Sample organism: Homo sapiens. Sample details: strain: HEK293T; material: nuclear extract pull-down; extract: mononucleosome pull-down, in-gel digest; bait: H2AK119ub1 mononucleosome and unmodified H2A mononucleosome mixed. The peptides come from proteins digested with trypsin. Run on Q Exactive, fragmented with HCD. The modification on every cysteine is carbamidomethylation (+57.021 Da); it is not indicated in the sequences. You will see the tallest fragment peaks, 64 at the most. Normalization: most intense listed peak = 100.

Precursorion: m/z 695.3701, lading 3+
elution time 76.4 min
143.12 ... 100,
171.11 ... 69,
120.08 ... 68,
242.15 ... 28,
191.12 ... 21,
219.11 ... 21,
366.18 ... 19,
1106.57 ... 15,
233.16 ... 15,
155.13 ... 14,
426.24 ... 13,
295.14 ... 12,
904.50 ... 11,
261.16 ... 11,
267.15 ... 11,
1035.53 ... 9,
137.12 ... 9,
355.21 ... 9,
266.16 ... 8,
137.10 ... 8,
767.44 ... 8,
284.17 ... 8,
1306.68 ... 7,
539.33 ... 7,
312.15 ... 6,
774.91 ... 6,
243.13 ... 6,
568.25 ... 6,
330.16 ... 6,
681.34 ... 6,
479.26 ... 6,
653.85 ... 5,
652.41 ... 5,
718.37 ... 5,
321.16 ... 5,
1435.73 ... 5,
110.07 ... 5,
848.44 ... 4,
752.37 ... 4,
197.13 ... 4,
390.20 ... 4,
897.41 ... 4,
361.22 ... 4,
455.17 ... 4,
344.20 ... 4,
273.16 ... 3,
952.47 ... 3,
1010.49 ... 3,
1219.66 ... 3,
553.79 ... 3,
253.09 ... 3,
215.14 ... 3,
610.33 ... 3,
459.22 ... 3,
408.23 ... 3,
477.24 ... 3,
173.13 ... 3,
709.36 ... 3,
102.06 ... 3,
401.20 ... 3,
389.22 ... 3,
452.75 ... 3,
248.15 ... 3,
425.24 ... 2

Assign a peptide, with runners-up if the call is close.
1. AVAFFLESIAMHDIIAAEK[Label:13C(6)15N(2)]: near certain

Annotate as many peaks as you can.
155.13 (y1), 284.17 (y2), 355.21 (y3), 426.24 (y4), 539.33 (y5), 652.41 (y6), 767.44 (y7), 904.50 (y8), 452.75 (y8^2+), 1035.53 (y9), 1106.57 (y10), 553.79 (y10^2+), 1219.66 (y11), 610.33 (y11^2+), 1306.68 (y12), 653.85 (y12^2+), 1435.73 (y13), 718.37 (y13^2+), 774.91 (y14^2+), 848.44 (y15^2+), 171.11 (b2), 242.15 (b3), 389.22 (b4), 137.12 (y1-18), 266.16 (y2-18), 261.16 (y5-18^2+), 709.36 (y13-18^2+), 143.12 (a2), 361.22 (a4), 191.12 (int AF-28), 215.14 (int LE-28), 219.11 (int AF), 243.13 (int LE), 253.09 (int HD), 267.15 (int FF-28), 295.14 (int FF), 312.15 (int LES-18), 330.16 (int LES), 366.18 (int AFF), 390.20 (int FLE), 401.20 (int ESIA), 408.23 (int FFL), 455.17 (int AMHD), 479.26 (int AFFL), 102.06 (immonium E), 110.07 (immonium H), 120.08 (immonium F)

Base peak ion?
Identity of m/z 143.12: a2 - the first 2 residues (AV), charge 1+, minus CO.